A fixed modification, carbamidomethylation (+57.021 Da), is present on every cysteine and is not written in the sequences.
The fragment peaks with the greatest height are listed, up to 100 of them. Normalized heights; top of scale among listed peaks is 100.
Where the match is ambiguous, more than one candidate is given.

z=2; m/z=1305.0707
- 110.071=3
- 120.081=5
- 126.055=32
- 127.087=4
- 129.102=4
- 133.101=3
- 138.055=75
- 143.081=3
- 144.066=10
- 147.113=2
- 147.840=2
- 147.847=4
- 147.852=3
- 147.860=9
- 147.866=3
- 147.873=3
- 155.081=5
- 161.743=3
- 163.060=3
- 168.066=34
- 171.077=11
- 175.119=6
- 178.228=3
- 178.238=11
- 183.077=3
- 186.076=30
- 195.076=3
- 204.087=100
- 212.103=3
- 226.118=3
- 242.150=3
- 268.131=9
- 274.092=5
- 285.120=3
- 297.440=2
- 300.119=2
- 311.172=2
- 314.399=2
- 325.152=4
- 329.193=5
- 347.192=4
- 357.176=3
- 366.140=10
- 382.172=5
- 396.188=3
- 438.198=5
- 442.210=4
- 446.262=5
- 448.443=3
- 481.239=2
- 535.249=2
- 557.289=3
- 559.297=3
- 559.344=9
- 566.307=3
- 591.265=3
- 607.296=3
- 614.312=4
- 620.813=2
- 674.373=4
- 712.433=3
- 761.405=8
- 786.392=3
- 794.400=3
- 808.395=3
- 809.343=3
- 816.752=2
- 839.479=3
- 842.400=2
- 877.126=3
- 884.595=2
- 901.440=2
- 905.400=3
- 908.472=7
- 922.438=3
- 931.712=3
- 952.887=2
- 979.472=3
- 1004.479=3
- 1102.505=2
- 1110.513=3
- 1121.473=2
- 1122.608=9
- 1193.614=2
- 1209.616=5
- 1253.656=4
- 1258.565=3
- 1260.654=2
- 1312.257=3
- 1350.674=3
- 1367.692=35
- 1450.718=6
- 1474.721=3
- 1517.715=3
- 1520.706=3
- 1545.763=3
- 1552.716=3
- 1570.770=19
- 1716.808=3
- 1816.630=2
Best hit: N[Glycan:HexNAc3Hex3Fuc1]MTLFSDLVAEK
Conf.: fairly confident
Alternative assignments: nothing close
Modifications: an N-glycan of composition HexNAc3Hex3Fuc1 on N1; Formula: C108H177N17O54S; Taxon: Homo sapiens
Fragment annotation: F immonium 120.081; y1-H2O 129.102; HexNAc fragment oxonium 138.055; HexNAc fragment oxonium 144.066; y1 147.113; HexNAc-2H2O oxonium 168.066; HexNAc-H2O oxonium 186.076; HexNAc oxonium 204.087; y3 347.192; HexHexNAc oxonium 366.140; b4-H2O 442.210; y4 446.262; y5 559.344; b5 607.296; y6 674.373; y7 761.405; b7 809.343; b8-NH3 905.400; y8 908.472; b8 922.438; b9-NH3 1004.479; y10 1122.608; y11 1253.656; Y0 1367.692; Y1 1570.770; Y1+Fuc 1716.808

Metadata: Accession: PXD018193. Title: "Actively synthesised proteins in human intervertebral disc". The sample comes from Homo sapiens. The sample: material: nucleus pulposus; clinical group: adolescent idiopathic scoliosis (young, non-degenerated); treatment: ex vivo explant culture with heavy arginine and lysine in hypoxia (1% oxygen); time: 7 days; medium: arginine- and lysine-free alpha-MEM with 10% dialysed FBS, Arg6 and Lys4. The sample was digested using trypsin. Fragmentation: HCD; instrument: Orbitrap Fusion Lumos.